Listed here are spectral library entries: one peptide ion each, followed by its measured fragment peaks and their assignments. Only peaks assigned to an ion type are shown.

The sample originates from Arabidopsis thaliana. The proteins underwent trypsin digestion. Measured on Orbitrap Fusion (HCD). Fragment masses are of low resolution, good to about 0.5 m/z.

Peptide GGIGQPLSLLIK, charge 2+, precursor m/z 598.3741
228.21 -> 0.131 <b3>
243.14 -> 0.033 <y2-NH3>
257.14 -> 0.042 <a4>
260.24 -> 0.054 <y2>
285.11 -> 0.161 <b4>
373.28 -> 0.087 <y3>
385.23 -> 0.069 <a5>
392.50 -> 0.098 <y7++>
395.24 -> 0.046 <b5-H2O>
396.17 -> 0.091 <b5-NH3>
397.19 -> 0.023 <b5-NH3 isotope>
413.29 -> 0.069 <b5>
486.30 -> 0.059 <y4>
573.41 -> 0.091 <y5>
574.27 -> 0.031 <y5 isotope>
686.49 -> 0.054 <y6>
687.54 -> 0.027 <y6 isotope>
783.52 -> 1.000 <y7>
784.59 -> 0.603 <y7 isotope>
893.57 -> 0.020 <y8-H2O>
911.55 -> 0.051 <y8>
951.55 -> 0.092 <y9-NH3>
952.52 -> 0.043 <y9-NH3 isotope>
968.66 -> 0.295 <y9>
969.61 -> 0.130 <y9 isotope>
Conf.: high, 99%

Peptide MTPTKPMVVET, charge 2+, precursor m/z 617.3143
205.03 -> 1.000 <a2>
215.11 -> 0.127 <b2-H2O>
233.07 -> 0.601 <b2>
249.04 -> 0.251 <y2>
330.14 -> 0.173 <b3>
501.30 -> 0.527 <y9++>
542.23 -> 0.105 <b5-NH3>
608.31 -> 0.229 <p-H2O++>
675.38 -> 0.429 <y6>
676.39 -> 0.123 <y6 isotope>
803.42 -> 0.173 <y7>
886.43 -> 0.145 <b8>
904.52 -> 0.175 <y8>
985.56 -> 0.154 <b9>
1001.49 -> 0.925 <y9>
Conf.: high, 99%

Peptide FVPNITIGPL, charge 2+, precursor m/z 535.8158
219.12 -> 0.559 <a2>
229.14 -> 1.000 <y2>
247.15 -> 0.135 <b2>
268.15 -> 0.049 <y3-H2O>
286.21 -> 0.866 <y3>
399.30 -> 0.101 <y4>
482.25 -> 0.033 <y5-H2O>
500.25 -> 0.129 <y5>
501.21 -> 0.038 <y5 isotope>
571.34 -> 0.065 <b5>
672.38 -> 0.043 <b6>
824.46 -> 0.096 <y8>
Conf.: high, 98%

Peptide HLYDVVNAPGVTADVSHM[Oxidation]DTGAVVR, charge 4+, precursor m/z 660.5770
251.20 -> 0.105 <b2>
265.15 -> 0.134 <b4++>
364.35 -> 0.102 <b6++>
529.34 -> 0.208 <b4>
576.92 -> 0.756 <y17+++>
594.51 -> 0.131 <y11++ or y18-H2O+++>
600.40 -> 0.098 <a5 or y18+++>
602.30 -> 0.139 <y6>
628.40 -> 0.748 <b5>
629.37 -> 0.303 <b5 isotope>
651.83 -> 0.086 <y12++>
687.27 -> 0.089 <y13++>
709.32 -> 0.056 <b6-H2O>
717.39 -> 0.092 <y7>
727.38 -> 0.356 <b6>
738.14 -> 0.622 <y14++>
776.60 -> 0.089 <b15++>
787.69 -> 0.166 <y15++>
816.13 -> 0.323 <y16++>
841.38 -> 0.208 <b7>
842.38 -> 0.145 <b7 isotope>
864.62 -> 1.000 <y17++ or y8>
895.56 -> 0.101 <b8-NH3>
912.38 -> 0.254 <b8>
913.46 -> 0.160 <b8 isotope>
1001.48 -> 0.055 <y9>
1088.41 -> 0.060 <y10>
Conf.: high, 98%

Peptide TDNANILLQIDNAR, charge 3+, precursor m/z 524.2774
331.14 -> 0.061 <b3>
360.23 -> 0.406 <y3>
361.28 -> 0.071 <y3 isotope>
385.11 -> 0.054 <b4-NH3>
402.26 -> 0.095 <b4>
475.26 -> 0.611 <y4>
476.27 -> 0.164 <y4 isotope>
498.15 -> 0.113 <b5-H2O>
499.24 -> 0.179 <b5-NH3>
500.27 -> 0.060 <b5-NH3 isotope>
516.27 -> 0.362 <b5>
517.19 -> 0.097 <b5 isotope>
588.29 -> 0.993 <y5>
589.23 -> 0.296 <y5 isotope>
611.27 -> 0.113 <b6-H2O>
612.26 -> 0.382 <b6-NH3>
613.39 -> 0.159 <b6-NH3 isotope>
629.36 -> 0.692 <b6>
630.35 -> 0.262 <b6 isotope>
698.37 -> 0.154 <y6-H2O>
699.33 -> 0.361 <b13++ or y6-NH3>
716.35 -> 1.000 <y6>
717.33 -> 0.512 <y6 isotope>
742.41 -> 0.168 <b7>
829.44 -> 0.750 <y7>
830.41 -> 0.416 <y7 isotope>
855.43 -> 0.050 <b8>
942.53 -> 0.088 <y8>
Conf.: high, 99%